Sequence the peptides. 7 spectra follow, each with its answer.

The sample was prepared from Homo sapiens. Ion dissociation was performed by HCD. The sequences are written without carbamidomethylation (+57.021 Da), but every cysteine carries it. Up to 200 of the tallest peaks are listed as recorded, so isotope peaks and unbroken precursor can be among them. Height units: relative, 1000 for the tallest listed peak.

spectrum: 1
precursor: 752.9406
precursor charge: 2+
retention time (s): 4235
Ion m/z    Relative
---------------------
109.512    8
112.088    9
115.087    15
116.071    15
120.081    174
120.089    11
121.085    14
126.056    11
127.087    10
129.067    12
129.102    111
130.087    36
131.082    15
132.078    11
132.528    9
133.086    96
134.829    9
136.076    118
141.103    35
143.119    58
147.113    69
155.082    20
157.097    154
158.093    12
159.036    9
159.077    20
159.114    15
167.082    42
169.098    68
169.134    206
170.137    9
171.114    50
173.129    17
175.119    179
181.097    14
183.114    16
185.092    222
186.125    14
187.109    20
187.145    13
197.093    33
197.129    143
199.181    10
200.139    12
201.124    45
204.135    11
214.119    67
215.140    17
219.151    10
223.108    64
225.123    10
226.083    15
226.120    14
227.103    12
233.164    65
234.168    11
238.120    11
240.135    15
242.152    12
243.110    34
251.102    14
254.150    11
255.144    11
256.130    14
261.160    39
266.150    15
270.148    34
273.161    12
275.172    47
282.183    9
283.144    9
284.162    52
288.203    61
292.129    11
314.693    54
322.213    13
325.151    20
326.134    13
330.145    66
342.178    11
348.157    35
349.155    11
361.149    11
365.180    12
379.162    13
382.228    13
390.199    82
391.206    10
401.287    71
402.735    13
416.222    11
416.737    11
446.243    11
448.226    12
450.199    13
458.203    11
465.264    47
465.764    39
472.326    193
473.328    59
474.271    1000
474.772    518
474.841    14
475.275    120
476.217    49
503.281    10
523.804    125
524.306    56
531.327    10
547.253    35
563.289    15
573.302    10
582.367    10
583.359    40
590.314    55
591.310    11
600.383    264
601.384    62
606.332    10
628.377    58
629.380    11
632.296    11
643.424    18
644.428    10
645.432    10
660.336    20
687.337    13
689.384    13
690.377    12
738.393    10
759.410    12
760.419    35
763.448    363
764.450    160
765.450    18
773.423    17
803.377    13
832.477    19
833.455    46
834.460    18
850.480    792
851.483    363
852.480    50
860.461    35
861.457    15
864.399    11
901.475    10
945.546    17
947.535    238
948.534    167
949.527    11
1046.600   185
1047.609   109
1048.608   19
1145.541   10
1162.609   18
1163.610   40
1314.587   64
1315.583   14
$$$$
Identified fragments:
- 175.119: y1 +R
- 288.203: y2 +L
- 401.287: y3 +L
- 472.326: y4 +A
- 600.383: y5 +Q
- 763.448: y6 +Y
- 382.228: y6 2+
- 850.480: y7 +S
- 947.535: y8 +P
- 474.271: y8 2+
- 1046.600: y9 +V
- 523.804: y9 2+
- 158.093: y1-NH3
- 583.359: y5-NH3
- 832.477: y7-H2O
- 833.455: y7-NH3
- 416.737: y7-H2O 2+
- 465.264: y8-H2O 2+
- 157.097: int. PS-CO
- 167.082: int. PS-H2O
- 169.134: int. VP-CO
- 185.092: int. PS
- 197.129: int. VP
- 223.108: int. SY-CO
- 251.102: int. SY
- 266.150: int. VPS-H2O
- 284.162: int. VPS
- 292.129: int. YQ
- 330.145: int. PSY-H2O
- 348.157: int. PSY
- 361.149: int. SYQ-H2O
- 379.162: int. SYQ
- 450.199: int. SYQA
- 476.217: int. PSYQ
- 547.253: int. PSYQA
- 660.336: int. PSYQAL
- 112.088: immonium R-NH3
- 120.081: immonium F
- 136.076: immonium Y
- 121.085: immonium F isotope
- 170.137: int. VP-CO isotope
- 465.764: y8-H2O 2+ isotope
- 473.328: y4 isotope
- 474.772: y8 2+ isotope
- 475.275: y8 2+ 2nd isotope
- 524.306: y9 2+ isotope
- 601.384: y5 isotope
- 764.450: y6 isotope
- 765.450: y6 2nd isotope
- 834.460: y7-NH3 isotope
- 851.483: y7 isotope
- 852.480: y7 2nd isotope
- 948.534: y8 isotope
- 1047.609: y9 isotope
- 1048.608: y9 2nd isotope
Candidates, best first:
1. [+42.0106]-LFRVPSYQALLR (0.99)

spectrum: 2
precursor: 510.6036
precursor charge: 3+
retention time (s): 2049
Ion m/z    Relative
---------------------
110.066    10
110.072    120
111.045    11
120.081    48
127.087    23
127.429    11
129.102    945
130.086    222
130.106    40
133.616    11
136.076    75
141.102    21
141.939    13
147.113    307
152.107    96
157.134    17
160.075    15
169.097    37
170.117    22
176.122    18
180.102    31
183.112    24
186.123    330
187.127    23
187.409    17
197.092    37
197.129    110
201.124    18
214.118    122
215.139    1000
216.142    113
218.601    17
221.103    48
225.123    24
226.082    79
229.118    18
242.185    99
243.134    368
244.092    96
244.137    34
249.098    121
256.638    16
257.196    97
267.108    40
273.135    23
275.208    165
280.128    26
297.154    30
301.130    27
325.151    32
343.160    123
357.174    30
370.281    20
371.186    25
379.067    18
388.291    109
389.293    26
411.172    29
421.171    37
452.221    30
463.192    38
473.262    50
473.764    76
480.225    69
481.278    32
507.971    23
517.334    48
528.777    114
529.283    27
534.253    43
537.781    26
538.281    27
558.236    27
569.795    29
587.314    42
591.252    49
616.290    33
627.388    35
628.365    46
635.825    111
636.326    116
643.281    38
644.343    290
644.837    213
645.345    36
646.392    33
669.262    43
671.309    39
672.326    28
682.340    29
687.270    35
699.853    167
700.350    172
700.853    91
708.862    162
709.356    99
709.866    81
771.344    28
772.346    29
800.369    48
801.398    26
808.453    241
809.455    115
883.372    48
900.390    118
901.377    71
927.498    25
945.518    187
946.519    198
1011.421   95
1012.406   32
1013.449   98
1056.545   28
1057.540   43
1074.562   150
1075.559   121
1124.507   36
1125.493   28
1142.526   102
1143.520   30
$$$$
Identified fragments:
- 147.113: y1 +K
- 275.208: y2 +K
- 388.291: y3 +L
- 517.334: y4 +E
- 808.453: y6 +YQ
- 945.518: y7 +H
- 473.262: y7 2+
- 1074.562: y8 +E
- 537.781: y8 2+
- 587.314: y9 2+ +V
- 644.343: y10 2+ +N
- 708.862: y11 2+ +E
- 243.134: b2 +LE
- 357.174: b3 +N
- 1013.449: b8
- 1142.526: b9 +E
- 129.102: y1-H2O
- 130.086: y1-NH3
- 257.196: y2-H2O
- 370.281: y3-H2O
- 627.388: y5-H2O
- 628.365: y5-NH3
- 927.498: y7-H2O
- 1056.545: y8-H2O
- 1057.540: y8-NH3
- 528.777: y8-H2O 2+
- 635.825: y10-NH3 2+
- 699.853: y11-H2O 2+
- 700.350: y11-NH3 2+
- 225.123: b2-H2O
- 1124.507: b9-H2O
- 1125.493: b9-NH3
- 215.139: a2
- 186.123: int. NV-CO
- 201.124: int. VE-CO
- 214.118: int. NV
- 226.082: int. EN-H2O
- 229.118: int. VE
- 242.185: int. LK
- 244.092: int. EN
- 249.098: int. EH-H2O
- 267.108: int. EH
- 273.135: int. HY-CO
- 301.130: int. HY
- 325.151: int. ENV-H2O
- 343.160: int. ENV
- 421.171: int. YQE
- 534.253: int. YQEL
- 110.072: immonium H
- 136.076: immonium Y
- 130.106: y1-H2O isotope
- 187.127: int. NV-CO isotope
- 216.142: a2 isotope
- 244.137: b2 isotope
- 389.293: y3 isotope
- 529.283: y8-H2O 2+ isotope
- 538.281: y8 2+ isotope
- 636.326: y10-NH3 2+ isotope
- 700.853: y11-NH3 2+ isotope
- 809.455: y6 isotope
- 946.519: y7 isotope
- 1075.559: y8 isotope
- 1143.520: b9 isotope
Candidates, best first:
1. LENVEHYQELKK (0.99)

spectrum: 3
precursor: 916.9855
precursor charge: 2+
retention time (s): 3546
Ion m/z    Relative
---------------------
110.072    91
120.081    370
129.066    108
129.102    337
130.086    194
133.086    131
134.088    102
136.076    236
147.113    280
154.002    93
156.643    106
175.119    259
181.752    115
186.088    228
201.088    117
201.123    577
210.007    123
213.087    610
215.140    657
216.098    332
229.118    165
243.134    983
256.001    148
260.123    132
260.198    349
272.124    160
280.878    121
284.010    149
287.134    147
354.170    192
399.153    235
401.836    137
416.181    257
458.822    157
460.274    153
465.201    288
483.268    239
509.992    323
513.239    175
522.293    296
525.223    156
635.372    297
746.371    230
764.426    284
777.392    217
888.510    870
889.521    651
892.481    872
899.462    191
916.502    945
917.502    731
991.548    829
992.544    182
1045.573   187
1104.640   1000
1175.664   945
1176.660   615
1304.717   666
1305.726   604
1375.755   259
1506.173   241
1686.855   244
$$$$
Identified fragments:
- 147.113: y1 +K
- 260.198: y2 +L
- 522.293: y4 +DF
- 635.372: y5 +I
- 764.426: y6 +E
- 892.481: y7 +Q
- 991.548: y8 +V
- 1104.640: y9 +L
- 1175.664: y10 +A
- 1304.717: y11 +E
- 1375.755: y12 +A
- 243.134: b2 +LE
- 1686.855: b15
- 129.102: y1-H2O
- 130.086: y1-NH3
- 215.140: a2
- 186.088: int. NA
- 201.088: int. AE
- 201.123: int. ID-CO
- 216.098: int. TN
- 229.118: int. ID
- 272.124: int. AEA
- 287.134: int. TNA
- 416.181: int. ETNA
- 120.081: immonium F
- 992.544: y8 isotope
- 1176.660: y10 isotope
- 1305.726: y11 isotope
Candidates, best first:
1. LETNAEALVQEIDFLK (0.99)

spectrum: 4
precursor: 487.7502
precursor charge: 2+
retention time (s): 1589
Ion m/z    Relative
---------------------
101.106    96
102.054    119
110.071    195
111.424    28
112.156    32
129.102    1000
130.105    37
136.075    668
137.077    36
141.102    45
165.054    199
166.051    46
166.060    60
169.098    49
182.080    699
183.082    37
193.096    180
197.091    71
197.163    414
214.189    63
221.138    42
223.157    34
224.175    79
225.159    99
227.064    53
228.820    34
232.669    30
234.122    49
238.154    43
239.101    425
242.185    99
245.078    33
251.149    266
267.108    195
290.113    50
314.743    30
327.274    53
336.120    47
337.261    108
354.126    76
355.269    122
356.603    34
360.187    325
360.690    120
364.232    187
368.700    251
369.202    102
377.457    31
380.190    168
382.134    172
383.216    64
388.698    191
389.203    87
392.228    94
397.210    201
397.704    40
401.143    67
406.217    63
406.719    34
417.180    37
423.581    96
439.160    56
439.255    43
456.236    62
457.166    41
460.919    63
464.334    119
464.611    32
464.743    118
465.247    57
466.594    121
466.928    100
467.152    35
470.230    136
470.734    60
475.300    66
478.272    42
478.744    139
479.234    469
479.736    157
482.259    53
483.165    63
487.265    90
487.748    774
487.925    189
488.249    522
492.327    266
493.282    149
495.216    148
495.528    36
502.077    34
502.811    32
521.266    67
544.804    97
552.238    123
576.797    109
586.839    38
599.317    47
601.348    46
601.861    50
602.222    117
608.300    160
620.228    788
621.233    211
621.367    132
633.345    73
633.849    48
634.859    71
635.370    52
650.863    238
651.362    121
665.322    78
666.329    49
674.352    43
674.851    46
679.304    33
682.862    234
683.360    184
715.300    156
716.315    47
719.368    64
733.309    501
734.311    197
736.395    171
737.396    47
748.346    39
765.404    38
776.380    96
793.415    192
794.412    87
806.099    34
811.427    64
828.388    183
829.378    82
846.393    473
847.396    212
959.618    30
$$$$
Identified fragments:
- 182.080: y1 +Y
- 239.101: y2 +G
- 354.126: y3 +D
- 483.165: y4 +E
- 620.228: y5 +H
- 733.309: y6 +I
- 846.393: y7 +I
- 242.185: b2 +KI
- 355.269: b3 +I
- 492.327: b4 +H
- 621.367: b5 +E
- 736.395: b6 +D
- 368.700: b6 2+
- 793.415: b7 +G
- 397.210: b7 2+
- 336.120: y3-H2O
- 602.222: y5-H2O
- 715.300: y6-H2O
- 828.388: y7-H2O
- 224.175: b2-H2O
- 225.159: b2-NH3
- 337.261: b3-H2O
- 475.300: b4-NH3
- 238.154: b4-NH3 2+
- 719.368: b6-NH3
- 360.187: b6-NH3 2+
- 776.380: b7-NH3
- 388.698: b7-NH3 2+
- 101.106: a1
- 214.189: a2
- 327.274: a3
- 464.334: a4
- 478.744: prec-H2O 2+
- 479.234: prec-NH3 2+
- 487.748: prec 2+
- 251.149: int. IH
- 267.108: int. HE
- 364.232: int. IIH
- 380.190: int. IHE
- 382.134: int. HED
- 495.216: int. IHED
- 102.054: immonium E
- 110.071: immonium H
- 136.075: immonium Y
- 137.077: immonium Y isotope
- 183.082: y1 isotope
- 360.690: b6-NH3 2+ isotope
- 369.202: b6 2+ isotope
- 389.203: b7-NH3 2+ isotope
- 479.736: prec-NH3 2+ isotope
- 488.249: prec 2+ isotope
- 621.233: y5 isotope
- 734.311: y6 isotope
- 737.396: b6 isotope
- 794.412: b7 isotope
- 847.396: y7 isotope
Candidates, best first:
1. KIIHEDGY (0.85)
2. KIIHQ[+0.9840]DGY (0.05)

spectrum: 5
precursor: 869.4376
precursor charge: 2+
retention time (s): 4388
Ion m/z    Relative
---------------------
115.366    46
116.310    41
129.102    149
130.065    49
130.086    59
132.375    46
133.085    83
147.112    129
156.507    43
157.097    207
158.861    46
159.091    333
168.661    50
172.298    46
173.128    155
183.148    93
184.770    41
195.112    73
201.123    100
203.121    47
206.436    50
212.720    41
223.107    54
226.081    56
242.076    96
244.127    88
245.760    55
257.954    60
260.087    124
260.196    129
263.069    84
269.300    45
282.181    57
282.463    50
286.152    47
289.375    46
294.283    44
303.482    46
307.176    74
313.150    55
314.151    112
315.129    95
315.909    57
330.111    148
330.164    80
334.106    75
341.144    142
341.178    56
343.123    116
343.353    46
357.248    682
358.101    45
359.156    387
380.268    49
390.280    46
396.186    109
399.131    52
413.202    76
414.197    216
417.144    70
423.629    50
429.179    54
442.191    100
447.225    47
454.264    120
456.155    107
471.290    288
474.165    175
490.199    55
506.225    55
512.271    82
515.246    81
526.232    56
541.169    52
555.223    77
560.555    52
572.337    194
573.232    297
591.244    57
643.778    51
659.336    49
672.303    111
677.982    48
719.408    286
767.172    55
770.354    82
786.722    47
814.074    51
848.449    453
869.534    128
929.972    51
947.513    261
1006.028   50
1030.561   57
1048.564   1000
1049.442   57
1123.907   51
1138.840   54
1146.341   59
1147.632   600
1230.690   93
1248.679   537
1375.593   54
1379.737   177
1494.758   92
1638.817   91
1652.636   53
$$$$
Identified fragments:
- 147.112: y1 +K
- 260.196: y2 +L
- 357.248: y3 +P
- 471.290: y4 +N
- 572.337: y5 +T
- 719.408: y6 +F
- 848.449: y7 +Q[+0.9840]
- 947.513: y8 +V
- 1048.564: y9 +T
- 1147.632: y10 +V
- 1248.679: y11 +T
- 1494.758: y13 +DM
- 1638.817: y15 +GS
- 157.097: b2 +VG
- 244.127: b3 +S
- 359.156: b4 +D
- 490.199: b5 +M
- 591.244: b6 +T
- 130.086: y1-NH3
- 454.264: y4-NH3
- 1030.561: y9-H2O
- 341.144: b4-H2O
- 573.232: b6-H2O
- 672.303: b7-H2O
- 129.102: a2
- 173.128: int. TV-CO
- 201.123: int. TV
- 242.076: int. GSD-H2O
- 260.087: int. GSD
- 313.150: int. TNP
- 330.164: int. TVQ[+0.9840]
- 334.106: int. SDM
Candidates, best first:
1. VGSDMTVTVQ[+0.9840]FTNPLK (0.99)

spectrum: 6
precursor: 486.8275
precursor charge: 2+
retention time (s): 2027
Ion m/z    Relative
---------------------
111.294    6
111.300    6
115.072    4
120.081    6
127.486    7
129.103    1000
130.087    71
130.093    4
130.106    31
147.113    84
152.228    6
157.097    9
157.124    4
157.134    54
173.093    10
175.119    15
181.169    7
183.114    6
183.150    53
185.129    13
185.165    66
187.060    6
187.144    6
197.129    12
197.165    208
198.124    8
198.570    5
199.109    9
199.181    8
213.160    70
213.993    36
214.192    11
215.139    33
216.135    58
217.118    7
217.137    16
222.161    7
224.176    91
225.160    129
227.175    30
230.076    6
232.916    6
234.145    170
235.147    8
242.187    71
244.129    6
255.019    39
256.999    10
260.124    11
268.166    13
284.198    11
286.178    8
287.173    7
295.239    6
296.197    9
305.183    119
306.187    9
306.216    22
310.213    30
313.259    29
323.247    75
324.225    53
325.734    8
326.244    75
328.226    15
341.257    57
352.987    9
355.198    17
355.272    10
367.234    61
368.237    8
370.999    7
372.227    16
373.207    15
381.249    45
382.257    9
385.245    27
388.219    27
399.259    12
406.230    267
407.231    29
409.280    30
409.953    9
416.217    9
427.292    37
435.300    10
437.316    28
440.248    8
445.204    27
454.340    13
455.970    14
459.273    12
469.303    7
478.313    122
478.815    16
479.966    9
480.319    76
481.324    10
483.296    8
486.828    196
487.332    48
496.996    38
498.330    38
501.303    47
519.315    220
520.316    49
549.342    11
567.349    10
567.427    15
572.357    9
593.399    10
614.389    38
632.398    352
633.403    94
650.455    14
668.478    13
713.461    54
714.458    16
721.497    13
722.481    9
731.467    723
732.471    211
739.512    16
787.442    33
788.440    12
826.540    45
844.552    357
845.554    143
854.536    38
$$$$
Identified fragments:
- 147.113: y1 +K
- 234.145: y2 +S
- 305.183: y3 +A
- 406.230: y4 +T
- 519.315: y5 +L
- 632.398: y6 +L
- 731.467: y7 +V
- 844.552: y8 +L
- 242.187: b2 +KL
- 341.257: b3 +V
- 454.340: b4 +L
- 567.427: b5 +L
- 668.478: b6 +T
- 739.512: b7 +A
- 826.540: b8 +S
- 129.103: y1-H2O
- 130.087: y1-NH3
- 216.135: y2-H2O
- 217.118: y2-NH3
- 287.173: y3-H2O
- 388.219: y4-H2O
- 501.303: y5-H2O
- 614.389: y6-H2O
- 713.461: y7-H2O
- 224.176: b2-H2O
- 225.160: b2-NH3
- 323.247: b3-H2O
- 437.316: b4-NH3
- 650.455: b6-H2O
- 325.734: b6-H2O 2+
- 721.497: b7-H2O
- 722.481: b7-NH3
- 214.192: a2
- 313.259: a3
- 478.313: prec-NH3 2+
- 486.828: prec 2+
- 173.093: int. TA
- 185.165: int. LV-CO
- 187.144: int. LT-CO
- 197.129: int. LT-H2O
- 199.181: int. LL-CO
- 213.160: int. LV
- 215.139: int. LT
- 227.175: int. LL
- 260.124: int. TAS
- 268.166: int. LTA-H2O
- 286.178: int. LTA
- 310.213: int. LLT-H2O
- 326.244: int. LVL
- 328.226: int. LLT
- 373.207: int. LTAS
- 399.259: int. LLTA
- 427.292: int. VLLT
- 130.106: y1-H2O isotope
- 217.137: y2-H2O isotope
- 235.147: y2 isotope
- 306.187: y3 isotope
- 407.231: y4 isotope
- 478.815: prec-NH3 2+ isotope
- 487.332: prec 2+ isotope
- 520.316: y5 isotope
- 633.403: y6 isotope
- 714.458: y7-H2O isotope
- 732.471: y7 isotope
- 845.554: y8 isotope
Candidates, best first:
1. KLVLLTASK (0.99)

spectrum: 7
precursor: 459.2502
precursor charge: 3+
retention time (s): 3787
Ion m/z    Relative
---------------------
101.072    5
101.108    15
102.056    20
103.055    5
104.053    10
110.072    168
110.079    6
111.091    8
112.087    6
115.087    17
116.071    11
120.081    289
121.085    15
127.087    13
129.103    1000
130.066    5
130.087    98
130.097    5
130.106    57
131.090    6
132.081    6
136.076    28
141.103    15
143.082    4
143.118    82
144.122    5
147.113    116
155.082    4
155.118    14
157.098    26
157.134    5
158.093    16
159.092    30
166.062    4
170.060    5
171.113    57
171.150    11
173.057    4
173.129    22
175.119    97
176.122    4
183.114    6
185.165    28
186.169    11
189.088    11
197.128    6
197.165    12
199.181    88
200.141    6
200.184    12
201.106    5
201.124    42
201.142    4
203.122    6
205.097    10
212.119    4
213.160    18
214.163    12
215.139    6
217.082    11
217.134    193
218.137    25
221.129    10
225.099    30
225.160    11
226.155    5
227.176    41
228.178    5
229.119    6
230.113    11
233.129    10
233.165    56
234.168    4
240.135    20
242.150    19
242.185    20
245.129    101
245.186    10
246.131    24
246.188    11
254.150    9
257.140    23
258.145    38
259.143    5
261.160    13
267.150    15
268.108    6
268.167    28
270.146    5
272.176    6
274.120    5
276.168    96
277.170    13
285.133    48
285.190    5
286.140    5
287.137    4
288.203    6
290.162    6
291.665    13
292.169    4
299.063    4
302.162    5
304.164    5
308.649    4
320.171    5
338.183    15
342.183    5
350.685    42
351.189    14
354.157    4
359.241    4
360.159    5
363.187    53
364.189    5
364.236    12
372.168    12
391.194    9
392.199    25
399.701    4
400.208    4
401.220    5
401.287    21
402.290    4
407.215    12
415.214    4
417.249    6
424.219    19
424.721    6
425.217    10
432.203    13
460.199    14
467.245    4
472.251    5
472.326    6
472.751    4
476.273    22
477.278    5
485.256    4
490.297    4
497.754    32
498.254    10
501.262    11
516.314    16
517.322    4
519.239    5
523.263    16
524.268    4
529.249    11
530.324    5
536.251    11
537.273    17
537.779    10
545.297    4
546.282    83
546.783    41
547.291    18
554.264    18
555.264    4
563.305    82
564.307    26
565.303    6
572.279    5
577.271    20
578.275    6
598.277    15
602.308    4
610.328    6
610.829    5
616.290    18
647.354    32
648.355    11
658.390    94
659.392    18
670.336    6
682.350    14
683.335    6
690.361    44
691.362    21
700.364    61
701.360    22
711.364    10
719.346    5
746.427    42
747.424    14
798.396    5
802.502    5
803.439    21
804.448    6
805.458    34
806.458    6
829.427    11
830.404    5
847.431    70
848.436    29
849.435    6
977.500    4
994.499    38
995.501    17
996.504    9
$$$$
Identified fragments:
- 147.113: y1 +K
- 363.187: y3 +SE
- 476.273: y4 +L
- 563.305: y5 +S
- 700.364: y6 +H
- 350.685: y6 2+
- 847.431: y7 +F
- 424.219: y7 2+
- 994.499: y8 +F
- 497.754: y8 2+
- 546.282: y9 2+ +P
- 610.328: y10 2+ +K
- 157.098: b1 +[+43.0058]-I
- 285.190: b2 +K
- 130.087: y1-NH3
- 258.145: y2-H2O
- 130.066: y2-NH3 2+
- 545.297: y5-H2O
- 682.350: y6-H2O
- 683.335: y6-NH3
- 829.427: y7-H2O
- 830.404: y7-NH3
- 415.214: y7-H2O 2+
- 537.273: y9-H2O 2+
- 268.167: b2-NH3
- 364.236: b3-H2O
- 183.114: b3-NH3 2+
- 129.103: a1
- 173.129: int. SL-CO
- 189.088: int. SE-CO
- 201.124: int. SL
- 217.082: int. SE
- 217.134: int. PF-CO
- 225.099: int. HS
- 226.155: int. KP
- 245.129: int. PF
- 257.140: int. FH-CO
- 285.133: int. FH
- 320.171: int. HSL-H2O
- 338.183: int. HSL
- 354.157: int. FHS-H2O
- 372.168: int. FHS
- 392.199: int. PFF
- 425.217: int. HSLS
- 432.203: int. FFH
- 519.239: int. FFHS
- 616.290: int. PFFHS
- 101.108: immonium K
- 102.056: immonium E
- 110.072: immonium H
- 120.081: immonium F
- 121.085: immonium F isotope
- 131.090: y1-NH3 isotope
- 218.137: int. PF-CO isotope
- 246.131: int. PF isotope
- 286.140: int. FH isotope
- 351.189: y6 2+ isotope
- 364.189: y3 isotope
- 424.721: y7 2+ isotope
- 477.278: y4 isotope
- 498.254: y8 2+ isotope
- 537.779: y9-H2O 2+ isotope
- 546.783: y9 2+ isotope
- 564.307: y5 isotope
- 610.829: y10 2+ isotope
- 701.360: y6 isotope
- 848.436: y7 isotope
- 849.435: y7 2nd isotope
- 995.501: y8 isotope
- 996.504: y8 2nd isotope
Candidates, best first:
1. [+43.0058]-IKPFFHSLSEK (0.99)